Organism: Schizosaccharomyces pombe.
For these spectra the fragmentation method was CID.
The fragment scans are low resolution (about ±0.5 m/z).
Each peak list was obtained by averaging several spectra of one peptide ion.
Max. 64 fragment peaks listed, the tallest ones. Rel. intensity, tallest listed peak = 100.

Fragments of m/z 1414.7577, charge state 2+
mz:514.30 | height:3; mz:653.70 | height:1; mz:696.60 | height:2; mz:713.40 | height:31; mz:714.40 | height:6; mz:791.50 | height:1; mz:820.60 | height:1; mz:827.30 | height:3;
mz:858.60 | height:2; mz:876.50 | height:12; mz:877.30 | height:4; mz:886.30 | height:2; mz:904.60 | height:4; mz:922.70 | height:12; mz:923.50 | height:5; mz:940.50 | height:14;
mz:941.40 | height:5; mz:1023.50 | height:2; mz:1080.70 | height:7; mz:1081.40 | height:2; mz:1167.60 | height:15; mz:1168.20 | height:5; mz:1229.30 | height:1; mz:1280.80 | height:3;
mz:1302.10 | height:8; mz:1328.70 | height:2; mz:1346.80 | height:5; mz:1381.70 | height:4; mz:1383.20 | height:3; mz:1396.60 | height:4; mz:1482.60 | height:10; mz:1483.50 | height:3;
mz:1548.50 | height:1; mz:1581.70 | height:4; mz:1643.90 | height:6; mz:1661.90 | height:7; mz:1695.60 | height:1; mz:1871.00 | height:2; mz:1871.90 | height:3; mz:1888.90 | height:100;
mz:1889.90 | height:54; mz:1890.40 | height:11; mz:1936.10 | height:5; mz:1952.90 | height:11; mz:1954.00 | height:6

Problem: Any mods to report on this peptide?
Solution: No, there is none to report.

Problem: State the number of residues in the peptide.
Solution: Residues: 26.

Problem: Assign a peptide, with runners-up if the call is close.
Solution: ILPLSESSLPPLVTTISGFYPPENTR
Est. probability: 0.99

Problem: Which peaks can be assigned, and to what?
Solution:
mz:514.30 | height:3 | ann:?; mz:653.70 | height:1 | ann:?; mz:696.60 | height:2 | ann:?; mz:713.40 | height:31 | ann:y6; mz:714.40 | height:6 | ann:y6 M+1; mz:791.50 | height:1 | ann:?; mz:820.60 | height:1 | ann:?; mz:827.30 | height:3 | ann:b8;
mz:858.60 | height:2 | ann:?; mz:876.50 | height:12 | ann:y7; mz:877.30 | height:4 | ann:?; mz:886.30 | height:2 | ann:?; mz:904.60 | height:4 | ann:?; mz:922.70 | height:12 | ann:b9-H2O; mz:923.50 | height:5 | ann:?; mz:940.50 | height:14 | ann:b9;
mz:941.40 | height:5 | ann:b9 M+1; mz:1023.50 | height:2 | ann:y8; mz:1080.70 | height:7 | ann:y9; mz:1081.40 | height:2 | ann:?; mz:1167.60 | height:15 | ann:y10; mz:1168.20 | height:5 | ann:?; mz:1229.30 | height:1 | ann:?; mz:1280.80 | height:3 | ann:y11;
mz:1302.10 | height:8 | ann:y24²⁺; mz:1328.70 | height:2 | ann:b13-H2O; mz:1346.80 | height:5 | ann:b13; mz:1381.70 | height:4 | ann:y12; mz:1383.20 | height:3 | ann:?; mz:1396.60 | height:4 | ann:?; mz:1482.60 | height:10 | ann:y13; mz:1483.50 | height:3 | ann:y13 M+1;
mz:1548.50 | height:1 | ann:?; mz:1581.70 | height:4 | ann:y14; mz:1643.90 | height:6 | ann:b16-H2O; mz:1661.90 | height:7 | ann:b16; mz:1695.60 | height:1 | ann:?; mz:1871.00 | height:2 | ann:y17-H2O; mz:1871.90 | height:3 | ann:y17-NH3; mz:1888.90 | height:100 | ann:y17;
mz:1889.90 | height:54 | ann:y17 M+1; mz:1890.40 | height:11 | ann:?; mz:1936.10 | height:5 | ann:b19-NH3; mz:1952.90 | height:11 | ann:b19; mz:1954.00 | height:6 | ann:b19 M+1

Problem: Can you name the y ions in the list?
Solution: y6, y7, y8, y9, y10, y11, y12, y13, y14, y17 and y24.

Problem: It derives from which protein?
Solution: DNA-directed RNA polymerase I subunit rpa49 (rpa49, O14086), residues 26 to 51.

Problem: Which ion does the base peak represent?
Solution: Ion y17 is the peak at m/z 1888.90: the last 17 residues (PPLVTTISGFYPPENTR), charge 1+.